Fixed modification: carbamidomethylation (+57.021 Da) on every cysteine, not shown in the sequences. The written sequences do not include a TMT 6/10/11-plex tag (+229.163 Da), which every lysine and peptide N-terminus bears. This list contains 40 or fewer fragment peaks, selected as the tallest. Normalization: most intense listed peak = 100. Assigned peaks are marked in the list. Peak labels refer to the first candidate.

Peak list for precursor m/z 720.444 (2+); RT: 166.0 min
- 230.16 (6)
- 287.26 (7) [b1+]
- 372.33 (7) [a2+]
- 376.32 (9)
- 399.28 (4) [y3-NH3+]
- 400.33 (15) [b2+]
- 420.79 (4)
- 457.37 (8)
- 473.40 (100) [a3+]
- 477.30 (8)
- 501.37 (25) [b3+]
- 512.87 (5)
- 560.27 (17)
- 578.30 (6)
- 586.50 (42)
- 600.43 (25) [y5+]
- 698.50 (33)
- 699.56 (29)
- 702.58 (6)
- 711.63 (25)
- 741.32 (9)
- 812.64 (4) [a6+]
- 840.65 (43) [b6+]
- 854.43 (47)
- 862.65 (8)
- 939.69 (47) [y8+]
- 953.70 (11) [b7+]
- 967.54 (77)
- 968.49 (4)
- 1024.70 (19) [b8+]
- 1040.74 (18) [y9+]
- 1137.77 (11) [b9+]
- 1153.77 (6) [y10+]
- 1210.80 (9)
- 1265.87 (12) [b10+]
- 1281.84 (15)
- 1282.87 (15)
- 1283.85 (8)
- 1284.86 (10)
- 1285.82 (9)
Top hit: GLTPLELALQR
Assignment confidence: 0.99
Modified residues: only the fixed ones | Chemical formula: C62[13C]4H115N16[15N]O18 | Calculated monoisotopic mass: 1438.8711 Da | Explained intensity: 46% | Backbone bonds with an ion: 8 of 10 | Stretches of unproven order: P4-E6

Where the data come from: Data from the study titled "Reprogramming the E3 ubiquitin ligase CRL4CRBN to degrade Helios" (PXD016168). The sample comes from Homo sapiens. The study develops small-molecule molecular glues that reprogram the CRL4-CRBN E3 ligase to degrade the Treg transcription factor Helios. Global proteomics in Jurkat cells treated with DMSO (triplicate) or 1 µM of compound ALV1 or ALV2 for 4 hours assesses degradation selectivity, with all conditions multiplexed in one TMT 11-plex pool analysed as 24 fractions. Experimental condition: run type: fraction series; strain: Jurkat; material: cells; health: T-cell acute lymphoblastic leukemia cell line; time: 4 hours; tmt channels: vehicle (DMSO) x3, ALV1 1 µM, ALV2 1 µM; fraction: 20. Proteolysis was carried out with trypsin. The measurements used Orbitrap Fusion Lumos as the mass spectrometer and CID for fragmentation. MS2 resolution: low (0.5 m/z tolerance).